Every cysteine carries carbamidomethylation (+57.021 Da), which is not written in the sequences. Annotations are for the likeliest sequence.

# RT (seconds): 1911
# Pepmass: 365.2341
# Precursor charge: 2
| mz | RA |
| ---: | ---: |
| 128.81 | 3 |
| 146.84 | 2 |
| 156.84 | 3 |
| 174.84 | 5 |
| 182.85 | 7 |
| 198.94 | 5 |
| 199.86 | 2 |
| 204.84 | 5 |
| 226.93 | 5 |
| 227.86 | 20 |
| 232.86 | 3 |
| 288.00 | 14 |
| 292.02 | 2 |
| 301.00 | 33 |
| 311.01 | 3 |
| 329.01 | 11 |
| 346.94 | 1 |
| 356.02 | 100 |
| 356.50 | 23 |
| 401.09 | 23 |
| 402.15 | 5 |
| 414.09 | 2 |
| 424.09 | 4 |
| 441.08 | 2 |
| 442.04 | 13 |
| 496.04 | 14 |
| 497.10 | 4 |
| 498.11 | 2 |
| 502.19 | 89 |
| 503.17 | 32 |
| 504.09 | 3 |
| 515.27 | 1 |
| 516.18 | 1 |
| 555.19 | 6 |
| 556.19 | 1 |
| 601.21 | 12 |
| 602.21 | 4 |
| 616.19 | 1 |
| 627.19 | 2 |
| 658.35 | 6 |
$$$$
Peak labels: p-H2O++ (356.02), y4 (502.19), y5++ (301.00), y4 M+1 (503.17), y3 (401.09), b3 (227.86), y2 (288.00), b5 (442.04), y5 (601.21), b4 (329.01), y6 (658.35), b6 (555.19), y3 M+1 (402.15), y1 (174.84), b5-H2O (424.09), y5 M+1 (602.21), b4-H2O (311.01), b2 (128.81), y1-H2O (156.84), b6 M+1 (556.19)
Best hit: AGVTLIR
Match confidence: 0.99
Mods: none
Elemental formula: C32H60N10O9
Calculated monoisotopic mass: 728.4545 Da
Precursor error: -1.1 ppm
Share of listed intensity explained: 82%
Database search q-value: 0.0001
Order taken from the database: none

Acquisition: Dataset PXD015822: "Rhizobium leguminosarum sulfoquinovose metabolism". Organism(s): Rhizobium cf. leguminosarum. Conditions of this sample: material: whole cell lysate; treatment: sulfoquinovose. The digesting enzyme was trypsin. Data were collected with CID fragmentation on LTQ Orbitrap Elite. Low-resolution MS/MS; allow 0.5 m/z on fragment masses.